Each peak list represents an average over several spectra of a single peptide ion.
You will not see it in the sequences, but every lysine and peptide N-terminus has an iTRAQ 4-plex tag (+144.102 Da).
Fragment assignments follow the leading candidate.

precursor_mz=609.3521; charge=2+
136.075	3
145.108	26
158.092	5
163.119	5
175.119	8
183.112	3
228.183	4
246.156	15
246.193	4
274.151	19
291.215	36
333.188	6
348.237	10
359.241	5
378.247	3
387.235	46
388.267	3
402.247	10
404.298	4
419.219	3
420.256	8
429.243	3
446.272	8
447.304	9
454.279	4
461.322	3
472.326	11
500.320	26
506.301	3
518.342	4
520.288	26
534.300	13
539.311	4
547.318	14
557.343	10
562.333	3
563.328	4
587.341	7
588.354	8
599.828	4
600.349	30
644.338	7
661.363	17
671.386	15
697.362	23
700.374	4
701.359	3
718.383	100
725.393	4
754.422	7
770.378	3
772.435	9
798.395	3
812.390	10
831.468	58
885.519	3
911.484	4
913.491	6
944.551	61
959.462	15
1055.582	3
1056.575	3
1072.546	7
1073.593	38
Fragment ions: y1 +R = 175.119, y2 +A = 246.156, y3 +S = 333.188, y4 +L = 446.272, y5 +T = 547.318, y6 +N = 661.363, y7 +G = 718.383, y8 +L = 831.468, y9 +L = 944.551, b1 +E = 274.151, b2 +L = 387.235, b3 +L = 500.320, b4 +G = 557.343, b5 +N = 671.386, b6 +T = 772.435, b7 +L = 885.519, y1-NH3 = 158.092, y4-NH3 = 429.243, y6-NH3 = 644.338, y7-H2O = 700.374, y7-NH3 = 701.359, b6-H2O = 754.422, a2 = 359.241, a3 = 472.326, prec-H2O 2+ = 600.349, cleaved tag = 145.108
Possible sequences:
1. ELLGNTLSAR - 99%
Molecular formula: C49[13C]3H92N15[15N]O17
Calculated monoisotopic mass: 1216.6897 Da
Matched intensity: 63%

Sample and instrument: In terms of species, the sample is from Plasmodium falciparum. Fragmentation by HCD.